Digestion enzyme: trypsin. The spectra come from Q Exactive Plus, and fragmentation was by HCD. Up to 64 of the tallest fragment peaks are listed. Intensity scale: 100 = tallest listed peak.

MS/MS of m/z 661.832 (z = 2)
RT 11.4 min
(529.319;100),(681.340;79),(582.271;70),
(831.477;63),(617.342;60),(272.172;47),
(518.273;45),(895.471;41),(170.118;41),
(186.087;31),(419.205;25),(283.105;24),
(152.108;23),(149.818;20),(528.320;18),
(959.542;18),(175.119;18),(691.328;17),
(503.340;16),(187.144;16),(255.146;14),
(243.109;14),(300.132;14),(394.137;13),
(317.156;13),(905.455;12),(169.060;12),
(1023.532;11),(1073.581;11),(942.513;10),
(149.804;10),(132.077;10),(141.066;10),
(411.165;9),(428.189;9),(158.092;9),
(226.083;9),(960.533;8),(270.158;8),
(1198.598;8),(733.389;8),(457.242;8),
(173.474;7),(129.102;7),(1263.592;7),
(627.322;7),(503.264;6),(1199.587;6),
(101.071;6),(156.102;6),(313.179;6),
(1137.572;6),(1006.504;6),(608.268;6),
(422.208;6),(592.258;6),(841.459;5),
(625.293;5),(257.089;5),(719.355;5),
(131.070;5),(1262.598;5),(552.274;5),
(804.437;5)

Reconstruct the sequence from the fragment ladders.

Since the precursor at m/z 661.832 has charge 2+, its neutral mass is 1321.649 Da.

For the y series, read from the C-terminus and start from water plus a proton (19.018):
y1 175.119: +156.101 = R
y2 272.172: +97.053 = P
y3 419.205: +147.033 = M(+15.99)
y4 582.271: +163.066 = Y
y5 681.340: +99.069 = V
y? 895.471: +214.131 = possibly L/I + T
y? 1023.532: +128.061 = Q
y? 1137.572: +114.040 = N
Taking the last y ion from MH+ leaves 185.08 = possibly A + N, or G + Q

b series read N-terminus first; origin at a proton (1.007):
b2 186.087: +185.080 = possibly A + N, or G + Q
b3 300.132: +114.045 = N
b4 428.189: +128.057 = Q

Together the steps give (185.080 Da)NQ(214.131 Da)VYM(+15.99)PR, with each open stretch written as its mass.

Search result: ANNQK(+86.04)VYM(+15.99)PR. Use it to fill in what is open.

The gap of 185.080 is AN, calculated 185.080.
The gap of 214.131 is K(+86.04), calculated 214.132.
The whole peptide comes to 1321.645 Da, against 1321.649 measured.

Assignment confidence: good
Ions assigned:
175.119 → y1+
272.172 → y2+
419.205 → y3+
582.271 → y4+
681.340 → y5+
895.471 → y6+
1023.532 → y7+
1137.572 → y8+
186.087 → b2+
300.132 → b3+
428.189 → b4+
255.146 → y2-NH3+
518.273 → y4-CH4SO+
617.342 → y5-CH4SO+
831.477 → y6-CH4SO+
1006.504 → y7-NH3+
1073.581 → y8-CH4SO+
169.060 → b2-NH3+
283.105 → b3-NH3+
411.165 → b4-NH3+
625.293 → b5-NH3+
158.092 → a2+
457.242 → int(NQK(+86.04))
101.071 → imm Q